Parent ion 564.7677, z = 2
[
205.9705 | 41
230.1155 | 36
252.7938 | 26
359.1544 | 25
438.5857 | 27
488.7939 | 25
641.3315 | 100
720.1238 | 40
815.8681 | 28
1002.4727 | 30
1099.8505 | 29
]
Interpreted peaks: 641.3315 [y6+], 230.1155 [b2+], 359.1544 [b3+]
Best match: TQEEPPGQSR, probability 90%
Modifications: none; Molecular formula: C45H73N15O19; Calculated monoisotopic mass: 1127.5207 Da; Error: +0.1 ppm; Explained intensity: 40%; Backbone bonds with an ion: 3 of 9; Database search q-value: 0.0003; Protein match: Unconventional myosin-XIX (MYO19, Q96H55); Neutral mass: 1127.521 Da; Residues the ladder does not order: T1-Q2, P5-R10

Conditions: The specimen is from Homo sapiens. Conditions of this sample: material: cells; extract: streptavidin pull-down of biotinylated proteins. Digestion enzyme: trypsin. Mass spectrometer used: Q Exactive HF. Peaks come from MaxQuant's processed lists, in which most multiply charged fragments are given as 1+.